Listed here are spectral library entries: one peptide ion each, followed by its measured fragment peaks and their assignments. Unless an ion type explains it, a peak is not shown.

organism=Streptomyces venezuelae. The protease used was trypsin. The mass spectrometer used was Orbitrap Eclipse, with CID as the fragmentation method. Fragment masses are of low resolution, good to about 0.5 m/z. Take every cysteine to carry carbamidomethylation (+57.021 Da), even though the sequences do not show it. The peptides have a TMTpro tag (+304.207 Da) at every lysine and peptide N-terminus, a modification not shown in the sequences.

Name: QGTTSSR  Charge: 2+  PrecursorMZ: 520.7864
158.08:3 y1-NH3; 175.11:6 y1; 245.20:5 y2-NH3; 332.14:5 y3-NH3; 349.18:2 y3; 433.32:20 b1; 450.21:2 y4; 511.92:100 p-H2O++; 591.44:9 b3; 608.39:13 y6;
674.39:3 b4-H2O; 692.40:17 b4; 761.45:3 b5-H2O; 779.52:13 b5; 848.54:4 b6-H2O; 866.52:15 b6
ID confidence: almost certain

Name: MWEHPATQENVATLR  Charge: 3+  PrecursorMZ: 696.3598
436.30:4 b1; 444.76:52 b4++; 460.33:9 y4; 493.26:8 b5++; 528.77:28 b6++; 570.31:17 b7-H2O++; 579.34:6 b7++; 591.49:42 y11-H2O++; 600.46:100 y11++; 643.67:15 b8++;
668.92:8 y12++; 673.41:13 y6; 751.46:33 b3; 752.34:5 b3 iso1; 802.54:14 y7; 814.57:9 b11++; 860.50:9 a4; 888.51:75 b4; 889.50:5 b4 iso1; 930.61:13 y8;
1031.68:31 y9; 1032.75:5 y9 iso1; 1102.69:8 y10; 1199.73:40 y11; 1200.75:6 y11 iso1
ID confidence: almost certain

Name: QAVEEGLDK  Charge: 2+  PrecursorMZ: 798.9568
433.28:36 b1; 451.34:64 y1; 452.38:24 y1 iso1; 476.46:8 a2; 504.33:21 b2; 566.43:20 y2; 603.50:33 b3; 604.44:14 b3 iso1; 732.50:19 b4; 736.55:23 y4;
861.51:21 b5; 865.43:9 y5; 918.67:8 b6; 977.61:9 y6-NH3; 994.69:23 y6; 1031.76:14 b7; 1146.62:41 b8; 1147.66:100 y8-NH3; 1164.92:28 y8
ID confidence: almost certain

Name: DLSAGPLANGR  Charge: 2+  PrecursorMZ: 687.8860
346.15:4 y3; 417.21:4 y4; 420.32:68 b1; 533.39:15 b2; 620.43:15 b3; 627.44:10 y6; 673.33:19 b4-H2O; 679.09:95 p-H2O++; 684.46:10 y7; 691.50:6 b4;
748.53:25 b5; 755.53:8 y8; 842.53:29 y9; 843.70:4 y9 iso1; 937.53:5 y10-H2O; 955.62:100 y10; 956.51:6 y10 iso1; 958.74:17 b7; 1029.58:20 b8; 1143.63:11 b9;
1200.78:9 b10; 1201.83:7 b10 iso1
ID confidence: almost certain